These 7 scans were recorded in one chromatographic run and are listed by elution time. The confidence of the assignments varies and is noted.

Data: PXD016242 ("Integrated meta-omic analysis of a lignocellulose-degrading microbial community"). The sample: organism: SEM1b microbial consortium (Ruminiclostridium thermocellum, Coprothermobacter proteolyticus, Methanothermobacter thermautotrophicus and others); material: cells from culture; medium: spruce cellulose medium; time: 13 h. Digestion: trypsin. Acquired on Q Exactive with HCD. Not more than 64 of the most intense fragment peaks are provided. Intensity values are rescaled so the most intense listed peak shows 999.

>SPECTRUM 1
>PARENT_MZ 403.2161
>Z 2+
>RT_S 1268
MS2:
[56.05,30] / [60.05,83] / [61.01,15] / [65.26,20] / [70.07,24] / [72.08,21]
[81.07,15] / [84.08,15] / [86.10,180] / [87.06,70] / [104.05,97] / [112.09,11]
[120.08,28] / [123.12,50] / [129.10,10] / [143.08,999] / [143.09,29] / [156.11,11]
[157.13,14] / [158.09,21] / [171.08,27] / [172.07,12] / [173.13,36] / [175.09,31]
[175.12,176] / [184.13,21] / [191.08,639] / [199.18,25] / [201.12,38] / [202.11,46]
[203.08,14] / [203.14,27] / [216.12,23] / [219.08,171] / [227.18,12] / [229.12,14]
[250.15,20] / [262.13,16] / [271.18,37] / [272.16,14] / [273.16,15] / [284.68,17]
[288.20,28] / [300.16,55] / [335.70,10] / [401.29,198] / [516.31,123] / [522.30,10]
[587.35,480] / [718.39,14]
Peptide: unidentified

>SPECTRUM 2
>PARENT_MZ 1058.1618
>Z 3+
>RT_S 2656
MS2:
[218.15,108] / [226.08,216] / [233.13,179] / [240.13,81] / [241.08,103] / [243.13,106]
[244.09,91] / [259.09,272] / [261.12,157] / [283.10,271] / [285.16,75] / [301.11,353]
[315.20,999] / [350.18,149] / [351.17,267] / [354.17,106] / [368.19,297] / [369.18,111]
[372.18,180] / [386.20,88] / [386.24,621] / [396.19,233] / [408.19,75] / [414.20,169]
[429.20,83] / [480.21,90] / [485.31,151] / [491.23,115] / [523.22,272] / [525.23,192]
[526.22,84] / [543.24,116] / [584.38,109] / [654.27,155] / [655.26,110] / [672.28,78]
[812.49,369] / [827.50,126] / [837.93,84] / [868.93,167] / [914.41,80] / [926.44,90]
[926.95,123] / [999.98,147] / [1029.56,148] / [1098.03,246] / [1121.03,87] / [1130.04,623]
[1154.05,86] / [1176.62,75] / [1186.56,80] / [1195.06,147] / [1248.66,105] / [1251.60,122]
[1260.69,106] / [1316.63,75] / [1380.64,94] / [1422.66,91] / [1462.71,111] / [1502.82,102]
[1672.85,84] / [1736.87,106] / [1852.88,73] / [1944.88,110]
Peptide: ENGLEELEPYFN[Deamidated]GPTSM[Oxidation]AFSDKDVVAPAK - 0.98
Backbone bonds with an ion: 17 of 28 | Species: Acetivibrio thermocellus
Peak labels: 218.15 y2, 315.20 y3, 386.24 y4, 485.31 y5, 584.38 y6, 827.50 y8, 1029.56 y10, 1176.62 y11, 1736.87 y17, 868.93 y17^2, 926.44 y18^2, 999.98 y19^2, 1130.04 y21^2, 244.09 b2, 301.11 b3, 414.20 b4, 543.24 b5, 672.28 b6, 914.41 b8, 1672.85 y17-64, 1098.03 y21-64^2, 1121.03 y21-18^2, 226.08 b2-18, 283.10 b3-18, 396.19 b4-18, 525.23 b5-18, 526.22 b5-17, 654.27 b6-18, 655.26 b6-17, 386.20 a4, 233.13 PY-28 internal, 240.13 APA internal, 241.08 EE-18 internal, 243.13 LE internal, 259.09 EE internal, 261.12 PY internal, 285.16 NGL internal, 354.17 LEE-18 internal, 372.18 LEE internal, 408.19 PYF internal, 429.20 GLEE internal, 523.22 PYFN[Deamidated] internal, 926.95 y18^2+i

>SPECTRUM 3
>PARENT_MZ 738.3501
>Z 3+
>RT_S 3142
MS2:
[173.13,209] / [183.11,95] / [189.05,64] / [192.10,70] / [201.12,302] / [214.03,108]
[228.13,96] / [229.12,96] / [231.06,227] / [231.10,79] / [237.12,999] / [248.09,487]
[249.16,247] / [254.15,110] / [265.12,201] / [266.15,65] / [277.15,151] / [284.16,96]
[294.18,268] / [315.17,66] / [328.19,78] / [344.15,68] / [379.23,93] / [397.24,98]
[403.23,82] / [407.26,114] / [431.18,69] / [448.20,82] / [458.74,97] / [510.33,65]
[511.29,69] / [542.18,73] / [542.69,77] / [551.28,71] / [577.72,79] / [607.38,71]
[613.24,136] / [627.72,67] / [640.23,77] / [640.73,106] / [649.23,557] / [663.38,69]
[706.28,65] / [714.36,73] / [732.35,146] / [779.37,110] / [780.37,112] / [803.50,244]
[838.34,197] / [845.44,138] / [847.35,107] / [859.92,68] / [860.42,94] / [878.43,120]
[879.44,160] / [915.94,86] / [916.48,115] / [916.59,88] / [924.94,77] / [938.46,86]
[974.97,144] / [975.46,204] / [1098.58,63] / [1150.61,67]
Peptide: TYTEYESGNVDIPVSLLFK and a calcium ion in place of two protons (+37.947 Da), position not fixed by the fragments - 0.40
Peak labels: 294.18 y2, 407.26 y3, 607.38 y5, 803.50 y7, 916.59 y8, 859.92 y15^2, 974.97 y17^2, 265.12 b2, 277.15 y2-17, 1150.61 y10-18, 237.12 a2, 266.15 PVS-18 internal, 284.16 PVS internal, 397.24 IPVS internal, 510.33 PVSLL internal, 860.42 y15^2+i, 975.46 y17^2+i

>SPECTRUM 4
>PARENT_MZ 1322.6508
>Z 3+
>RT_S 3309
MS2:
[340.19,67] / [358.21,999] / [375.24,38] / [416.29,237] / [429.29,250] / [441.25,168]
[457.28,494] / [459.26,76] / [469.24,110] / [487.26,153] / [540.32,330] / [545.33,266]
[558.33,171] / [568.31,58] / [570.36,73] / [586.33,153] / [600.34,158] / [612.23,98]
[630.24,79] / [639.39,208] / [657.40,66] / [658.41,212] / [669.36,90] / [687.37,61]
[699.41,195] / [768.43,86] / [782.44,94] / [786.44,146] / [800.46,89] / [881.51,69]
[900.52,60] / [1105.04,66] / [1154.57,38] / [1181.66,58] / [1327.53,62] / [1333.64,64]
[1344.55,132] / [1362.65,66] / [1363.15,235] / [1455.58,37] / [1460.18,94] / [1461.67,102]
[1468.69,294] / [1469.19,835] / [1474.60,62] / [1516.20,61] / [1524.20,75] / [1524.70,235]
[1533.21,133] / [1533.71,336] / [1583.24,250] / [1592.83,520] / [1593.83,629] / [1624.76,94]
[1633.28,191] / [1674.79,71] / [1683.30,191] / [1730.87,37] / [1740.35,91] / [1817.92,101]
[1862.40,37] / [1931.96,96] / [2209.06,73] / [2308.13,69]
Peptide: IEPFLVTVEPDSNSEVNYNSHPGQ[Deamidated]EFNYVIEGVLK at M+1 - 0.65; or IEPFLVTVEPDSNSEVNYN[Deamidated]SHPGQEFNYVIEGVLK at M+1 - 0.15
Species: Acetivibrio thermocellus
Peak labels for the leading candidate: 416.29 y4, 545.33 y5, 658.41 y6, 1181.66 y10, 1593.83 y14, 1730.87 y15, 1817.92 y16, 1931.96 y17, 2209.06 y19, 1105.04 y19^2, 2308.13 y20, 1154.57 y20^2, 1363.15 y24^2, 1469.19 y26^2, 1533.71 y27^2, 1583.24 y28^2, 1683.30 y30^2, 340.19 b3, 487.26 b4, 600.34 b5, 699.41 b6, 800.46 b7, 1460.18 y26-18^2, 1524.70 y27-18^2, 1624.76 y29-18^2, 1674.79 y30-17^2, 469.24 b4-18, 782.44 b7-18, 881.51 b8-18, 459.26 a4, 358.21 PFL internal, 457.28 PFLV internal, 558.33 PFLVT internal, 630.24 PDSNSE internal, 657.40 PFLVTV internal

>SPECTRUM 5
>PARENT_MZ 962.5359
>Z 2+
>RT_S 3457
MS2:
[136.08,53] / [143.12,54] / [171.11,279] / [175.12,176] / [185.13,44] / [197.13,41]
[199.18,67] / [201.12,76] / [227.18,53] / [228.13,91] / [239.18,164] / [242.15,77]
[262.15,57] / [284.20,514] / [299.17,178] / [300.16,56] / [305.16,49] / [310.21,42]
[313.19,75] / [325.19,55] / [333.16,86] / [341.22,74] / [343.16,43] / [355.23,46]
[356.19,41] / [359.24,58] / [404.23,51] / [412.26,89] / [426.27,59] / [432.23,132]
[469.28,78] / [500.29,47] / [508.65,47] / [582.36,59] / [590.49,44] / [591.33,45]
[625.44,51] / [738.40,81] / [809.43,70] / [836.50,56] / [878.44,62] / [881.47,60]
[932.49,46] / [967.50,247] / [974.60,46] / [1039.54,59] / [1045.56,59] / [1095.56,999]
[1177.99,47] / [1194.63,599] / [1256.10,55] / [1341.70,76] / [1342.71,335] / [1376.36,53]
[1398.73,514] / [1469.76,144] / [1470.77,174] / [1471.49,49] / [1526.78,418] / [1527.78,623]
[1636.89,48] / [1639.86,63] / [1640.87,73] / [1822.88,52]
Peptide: VAIIGAGFVGASAAFTMALR at M+1 - 0.99
Backbone bonds with an ion: 14 of 19 | Species: Acetivibrio thermocellus
Peak labels: 175.12 y1, 359.24 y3, 591.33 y5, 738.40 y6, 809.43 y7, 967.50 y9, 1095.56 y11, 1194.63 y12, 1341.70 y13, 1398.73 y14, 1469.76 y15, 1526.78 y16, 1639.86 y17, 171.11 b2, 284.20 b3, 582.36 b7, 143.12 a2, 185.13 AI internal, 199.18 II-28 internal, 227.18 II internal, 228.13 VGA internal, 242.15 IGA internal, 299.17 IGAG internal, 333.16 GAGF internal, 355.23 AIIG internal, 1342.71 y13+i, 1470.77 y15+i, 1527.78 y16+i, 1640.87 y17+i

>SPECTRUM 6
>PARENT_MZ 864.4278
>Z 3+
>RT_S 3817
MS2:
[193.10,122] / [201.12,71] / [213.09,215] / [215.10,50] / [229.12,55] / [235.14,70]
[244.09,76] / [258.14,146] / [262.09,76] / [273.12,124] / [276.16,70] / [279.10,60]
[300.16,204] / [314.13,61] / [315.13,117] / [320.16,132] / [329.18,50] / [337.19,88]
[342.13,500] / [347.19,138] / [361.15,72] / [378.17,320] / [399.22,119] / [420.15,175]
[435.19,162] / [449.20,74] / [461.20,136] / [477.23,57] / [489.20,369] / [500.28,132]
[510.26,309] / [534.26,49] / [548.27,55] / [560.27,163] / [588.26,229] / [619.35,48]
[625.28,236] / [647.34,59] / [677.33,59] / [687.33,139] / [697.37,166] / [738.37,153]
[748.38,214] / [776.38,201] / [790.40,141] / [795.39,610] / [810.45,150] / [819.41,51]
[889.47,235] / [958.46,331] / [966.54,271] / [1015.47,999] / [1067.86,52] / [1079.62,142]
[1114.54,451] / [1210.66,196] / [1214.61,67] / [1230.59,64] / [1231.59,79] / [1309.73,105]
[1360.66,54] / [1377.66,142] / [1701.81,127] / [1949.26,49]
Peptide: VDYVGIEIPDEFVVGYGLDYAEK at M+1 - 0.99
Backbone bonds with an ion: 18 of 22 | Species: Thermoclostridium stercorarium
Peak labels: 276.16 y2, 347.19 y3, 510.26 y4, 625.28 y5, 738.37 y6, 795.39 y7, 958.46 y8, 1015.47 y9, 1114.54 y10, 1701.81 y15, 215.10 b2, 378.17 b3, 477.23 b4, 534.26 b5, 647.34 b6, 776.38 b7, 889.47 b8, 1230.59 b11, 1377.66 b12, 258.14 y2-18, 329.18 y3-18, 619.35 a6, 201.12 LD-28 internal, 213.09 PD internal, 229.12 LD internal, 279.10 DY internal, 300.16 GIE internal, 320.16 YVG internal, 342.13 PDE internal, 399.22 VGIE internal, 435.19 DYVG internal, 449.20 YGLD internal, 489.20 PDEF internal, 588.26 PDEFV internal, 687.33 PDEFVV internal, 1231.59 b11+i

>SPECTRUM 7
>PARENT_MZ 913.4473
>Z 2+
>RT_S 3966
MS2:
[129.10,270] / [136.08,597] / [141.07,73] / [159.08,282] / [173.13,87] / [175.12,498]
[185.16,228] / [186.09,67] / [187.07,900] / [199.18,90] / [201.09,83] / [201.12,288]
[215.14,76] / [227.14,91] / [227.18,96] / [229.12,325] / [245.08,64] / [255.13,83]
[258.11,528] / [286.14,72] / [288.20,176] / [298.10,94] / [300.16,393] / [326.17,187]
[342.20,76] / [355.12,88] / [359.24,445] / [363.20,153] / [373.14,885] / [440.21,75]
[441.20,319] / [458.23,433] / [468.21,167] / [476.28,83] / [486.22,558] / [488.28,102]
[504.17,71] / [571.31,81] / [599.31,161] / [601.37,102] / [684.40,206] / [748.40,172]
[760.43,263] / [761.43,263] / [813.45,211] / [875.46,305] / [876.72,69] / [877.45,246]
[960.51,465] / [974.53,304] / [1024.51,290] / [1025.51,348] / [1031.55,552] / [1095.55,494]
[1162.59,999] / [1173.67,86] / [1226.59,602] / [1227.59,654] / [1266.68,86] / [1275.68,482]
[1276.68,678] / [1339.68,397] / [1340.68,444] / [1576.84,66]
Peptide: GEADIIMAFEM[Oxidation]LEALR at M+1 - 0.99
Backbone bonds with an ion: 14 of 15 | Species: Acetivibrio thermocellus
Peak labels: 175.12 y1, 288.20 y2, 359.24 y3, 488.28 y4, 601.37 y5, 748.40 y6, 877.45 y7, 1024.51 y8, 1095.55 y9, 1226.59 y10, 1339.68 y11, 187.07 b2, 258.11 b3, 373.14 b4, 486.22 b5, 599.31 b6, 684.40 y6-64, 813.45 y7-64, 960.51 y8-64, 1031.55 y9-64, 1162.59 y10-64, 1275.68 y11-64, 355.12 b4-18, 468.21 b5-18, 159.08 a2, 458.23 a5, 571.31 a6, 300.16 ADI internal, 342.20 DII internal, 1025.51 y8+i, 1227.59 y10+i, 1276.68 y11-64+i, 1340.68 y11+i